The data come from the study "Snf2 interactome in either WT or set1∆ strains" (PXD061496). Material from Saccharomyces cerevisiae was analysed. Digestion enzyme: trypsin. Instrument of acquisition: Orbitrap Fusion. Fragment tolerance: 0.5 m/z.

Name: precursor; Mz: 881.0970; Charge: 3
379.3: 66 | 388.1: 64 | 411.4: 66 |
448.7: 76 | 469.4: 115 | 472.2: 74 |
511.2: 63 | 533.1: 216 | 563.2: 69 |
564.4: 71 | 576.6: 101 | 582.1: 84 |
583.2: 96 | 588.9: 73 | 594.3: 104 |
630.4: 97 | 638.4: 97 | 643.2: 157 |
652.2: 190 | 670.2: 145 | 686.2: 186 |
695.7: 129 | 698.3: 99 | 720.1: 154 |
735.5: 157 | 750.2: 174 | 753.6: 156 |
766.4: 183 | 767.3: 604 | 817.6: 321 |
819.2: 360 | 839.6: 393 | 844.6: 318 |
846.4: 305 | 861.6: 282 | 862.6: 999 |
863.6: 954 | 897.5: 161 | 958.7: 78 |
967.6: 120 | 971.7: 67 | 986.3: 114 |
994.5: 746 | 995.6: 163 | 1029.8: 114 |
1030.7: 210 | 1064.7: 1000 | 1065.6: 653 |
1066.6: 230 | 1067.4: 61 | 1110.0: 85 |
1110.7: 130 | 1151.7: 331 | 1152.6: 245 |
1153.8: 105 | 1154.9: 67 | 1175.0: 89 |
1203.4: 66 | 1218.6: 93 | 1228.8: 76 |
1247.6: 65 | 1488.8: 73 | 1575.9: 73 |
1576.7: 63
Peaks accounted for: 469.4 is y(4) | 839.6 is y(8) | 448.7 is y(9)^2 | 967.6 is y(10) | 1064.7 is y(11) | 533.1 is y(11)^2 | 1151.7 is y(12) | 576.6 is y(12)^2 | 819.2 is y(24)^3 | 511.2 is b(5) | 652.2 is b(12)^2 | 695.7 is b(13)^2 | 1488.8 is b(14) | 1575.9 is b(15) | 638.4 is y(6)-NH3 | 1218.6 is y(24)-H2O^2 | 379.3 is b(4)-NH3 | 1065.6 is y(11) 13C | 1152.6 is y(12) 13C | 1576.7 is b(15) 13C
Candidates, best first: {"NAPLDSKDENFASVSPAGPSSVHNAK with an M+2 precursor": 0.65, "NAPLDSKDEN(+0.98)FASVSPAGPSSVHNAK with an M+1 precursor": 0.20, "anything else": 0.15}
Either deamidation, or the instrument picked a heavier isotope.
Protein's organism: Saccharomyces cerevisiae; Observed mass: 2640.269 Da (M+2 peak)